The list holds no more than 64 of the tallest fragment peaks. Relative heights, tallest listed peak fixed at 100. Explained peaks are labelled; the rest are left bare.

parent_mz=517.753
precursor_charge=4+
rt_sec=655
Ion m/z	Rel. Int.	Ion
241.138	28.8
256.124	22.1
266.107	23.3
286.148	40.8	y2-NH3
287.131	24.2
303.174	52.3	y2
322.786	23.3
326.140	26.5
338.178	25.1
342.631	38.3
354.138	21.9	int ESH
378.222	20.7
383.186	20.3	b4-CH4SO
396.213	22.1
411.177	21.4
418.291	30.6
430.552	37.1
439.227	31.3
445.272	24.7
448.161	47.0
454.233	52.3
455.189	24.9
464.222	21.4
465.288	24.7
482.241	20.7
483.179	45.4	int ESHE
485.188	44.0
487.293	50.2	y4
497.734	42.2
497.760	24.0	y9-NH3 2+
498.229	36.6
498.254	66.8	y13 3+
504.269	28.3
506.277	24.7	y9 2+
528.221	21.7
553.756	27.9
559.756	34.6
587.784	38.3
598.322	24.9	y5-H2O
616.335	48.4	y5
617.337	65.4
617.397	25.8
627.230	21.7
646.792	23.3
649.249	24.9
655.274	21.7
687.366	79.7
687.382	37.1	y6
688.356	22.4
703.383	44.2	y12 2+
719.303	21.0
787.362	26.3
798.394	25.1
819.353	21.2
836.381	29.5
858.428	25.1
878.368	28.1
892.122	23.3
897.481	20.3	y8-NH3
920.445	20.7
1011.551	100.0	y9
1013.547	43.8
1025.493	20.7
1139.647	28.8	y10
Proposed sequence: AM[+15.9949]EVESHEKPQVAEALQR
Probability correct: 0.90
Modified residues: oxidation on M2
Theoretical neutral mass: 2067.0055 Da
Intensity explained: 31%
Bonds covered: 8 of 17
Residues whose order the peaks leave open: A1-E5, H7-E8, P10-V12, A15-L16, Q17-R18

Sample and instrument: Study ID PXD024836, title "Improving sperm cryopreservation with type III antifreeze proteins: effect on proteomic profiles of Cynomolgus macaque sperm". The digestion used trypsin. For these measurements the instrument was timsTOF Pro.